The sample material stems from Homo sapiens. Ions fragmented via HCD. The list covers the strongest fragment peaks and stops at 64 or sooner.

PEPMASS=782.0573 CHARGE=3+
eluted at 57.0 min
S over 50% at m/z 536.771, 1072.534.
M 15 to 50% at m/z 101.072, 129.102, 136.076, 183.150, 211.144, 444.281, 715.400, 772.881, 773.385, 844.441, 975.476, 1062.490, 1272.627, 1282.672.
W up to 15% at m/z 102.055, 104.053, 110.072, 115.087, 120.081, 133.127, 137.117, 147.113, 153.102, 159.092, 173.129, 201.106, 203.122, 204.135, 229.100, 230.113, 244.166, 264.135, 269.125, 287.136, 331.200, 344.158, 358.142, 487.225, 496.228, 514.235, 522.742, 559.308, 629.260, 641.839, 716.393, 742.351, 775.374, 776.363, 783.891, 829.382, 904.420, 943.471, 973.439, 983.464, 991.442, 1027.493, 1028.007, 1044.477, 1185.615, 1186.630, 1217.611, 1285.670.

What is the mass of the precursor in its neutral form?
2343.150 Da, where the mass equals 3 times (m/z − 1.00728).

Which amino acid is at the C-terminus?
K (lysine).

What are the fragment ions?
101.07,Imm-Q
102.06,Imm-E
104.05,Imm-M
129.10,y1-H2O
147.11,y1
183.15,int. PL-CO
201.11,int. PM-CO
211.14,int. PL
229.10,int. PM
244.17,y2
269.13,int. AQS-H2O
287.14,int. AQS
331.20,y3
344.16,b7-H2O 2+
358.14,int. PME
444.28,y4
487.23,b10-H2O 2+
496.23,b10 2+
514.24,int. PMEGV
522.74,b11-H2O 2+
536.77,y10 2+
559.31,y5
629.26,int. PMEGVD
641.84,y12 2+
715.40,y7
742.35,b15-NH3 2+
776.36,b8
844.44,y8
904.42,b9
973.44,b10-H2O
975.48,y9
991.44,b10
1044.48,b11-H2O
1062.49,b11
1072.53,y10
1185.62,y11
1272.63,b13
1282.67,y12

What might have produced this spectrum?
MKATESGAQSAPLPMEGVDISPK (confidence 99%)

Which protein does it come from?
Peptidyl-prolyl cis-trans isomerase FKBP4 (FKBP4, Q02790), residues 6 to 28.

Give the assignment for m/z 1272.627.
m/z 1272.627 is labelled b13, which refers to the first 13 residues (MKATESGAQSAPL), charge 1+.

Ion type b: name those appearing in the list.
b8, b9, b10, b11 and b13.